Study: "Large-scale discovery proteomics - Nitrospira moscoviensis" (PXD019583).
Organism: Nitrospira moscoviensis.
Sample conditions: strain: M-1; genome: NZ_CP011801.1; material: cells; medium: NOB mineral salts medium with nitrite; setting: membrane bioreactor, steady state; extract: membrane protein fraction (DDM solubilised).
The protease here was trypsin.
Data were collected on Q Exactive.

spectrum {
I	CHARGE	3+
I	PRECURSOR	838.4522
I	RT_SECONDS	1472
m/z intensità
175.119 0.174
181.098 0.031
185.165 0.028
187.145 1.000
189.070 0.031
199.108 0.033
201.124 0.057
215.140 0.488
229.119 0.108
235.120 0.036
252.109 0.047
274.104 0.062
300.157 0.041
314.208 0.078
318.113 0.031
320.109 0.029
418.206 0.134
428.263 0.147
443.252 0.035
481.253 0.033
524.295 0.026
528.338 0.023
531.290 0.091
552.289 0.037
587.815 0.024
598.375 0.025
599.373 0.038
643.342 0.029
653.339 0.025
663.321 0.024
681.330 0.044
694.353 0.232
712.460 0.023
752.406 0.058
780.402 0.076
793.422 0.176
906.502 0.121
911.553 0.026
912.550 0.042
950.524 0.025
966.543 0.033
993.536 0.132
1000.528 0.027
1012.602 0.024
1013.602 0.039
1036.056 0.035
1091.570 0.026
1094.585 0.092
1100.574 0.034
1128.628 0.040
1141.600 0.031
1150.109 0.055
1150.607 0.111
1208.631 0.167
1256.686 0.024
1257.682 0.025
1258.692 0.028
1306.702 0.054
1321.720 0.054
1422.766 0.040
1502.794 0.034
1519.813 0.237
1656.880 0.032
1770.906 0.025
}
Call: TIVEATKNHPTINTSLVYIGADR
Probability correct: 99%
Molecular formula: C110H181N31O36
Order not fixed by the main ion series: T1-I2, T6-K7, A21-D22
Matched peaks: y1 (175.119), y3^2 (181.098), y4 (418.206), y5 (531.290), y6 (694.353), y7 (793.422), y8 (906.502), y9 (993.536), y10 (1094.585), y11 (1208.631), y12 (1321.720), y13 (1422.766), y14 (1519.813), y15 (1656.880), y16 (1770.906), y18^2 (1000.528), y19^2 (1036.056), y20^2 (1100.574), y21^2 (1150.109), b2 (215.140), b3 (314.208), b4 (443.252), y21-NH3^2 (1141.600), b11-H2O^2 (587.815), b14-H2O (1502.794), a2 (187.145), int. PT (199.108), int. SL (201.124), int. VE (229.119), int. HP (235.120), int. NH (252.109), int. VEA (300.157), int. TKNH (481.253), y21^2 iso1 (1150.607)